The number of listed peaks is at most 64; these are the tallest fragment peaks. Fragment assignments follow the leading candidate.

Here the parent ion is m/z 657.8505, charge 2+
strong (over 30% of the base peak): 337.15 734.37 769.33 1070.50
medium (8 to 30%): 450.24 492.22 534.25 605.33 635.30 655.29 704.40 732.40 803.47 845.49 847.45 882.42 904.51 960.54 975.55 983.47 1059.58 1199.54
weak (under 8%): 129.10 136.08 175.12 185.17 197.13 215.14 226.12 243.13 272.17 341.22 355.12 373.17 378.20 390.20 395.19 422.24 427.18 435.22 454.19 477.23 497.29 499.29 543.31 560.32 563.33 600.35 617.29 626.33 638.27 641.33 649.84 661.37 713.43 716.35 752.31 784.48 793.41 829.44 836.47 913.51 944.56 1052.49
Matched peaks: 734.37 (y7) | 337.15 (b3-18) | 847.45 (y8) | 635.30 (y6) | 960.54 (y9) | 534.25 (y5) | 450.24 (b4-18) | 617.29 (y6-18) | 477.23 (y4) | 129.10 (y1-18) | 390.20 (y3)
Ranked matches:
  EPQLLVTGSQDK (confident)
Mods: none
Precursor mass error: +2.9 ppm
Intensity explained: 26%
Bond coverage: 7 of 11
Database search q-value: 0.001
Protein's organism: Toxoplasma gondii
Residues the ladder does not order: E1-Q3, Q10-K12
Probable second peptide in the scan: LESTLNYGMER, charge 2, m/z 656.82; its peaks: 175.12 (y1) | 243.13 (b2) | 492.22 (y4) | 655.29 (y5) | 769.33 (y6) | 882.42 (y7) | 983.47 (y8) | 1070.50 (y9) | 1199.54 (y10)

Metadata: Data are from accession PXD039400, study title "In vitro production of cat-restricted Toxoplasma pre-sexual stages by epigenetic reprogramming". Species listed for the study: Homo sapiens and Toxoplasma gondii RH. Experimental condition: strain: RH AP2XII-1 mAID / AP2XI-2 mAID; material: infected human foreskin fibroblast cells; genotype: AP2XII-1 and AP2XI-2 conditional double knockdown (auxin-inducible degron); treatment: indole-3-acetic acid (AP2 depletion); time: 48 h; medium: DMEM with 10% fetal bovine serum. For digestion, trypsin was used. Instrument used: Q Exactive HF.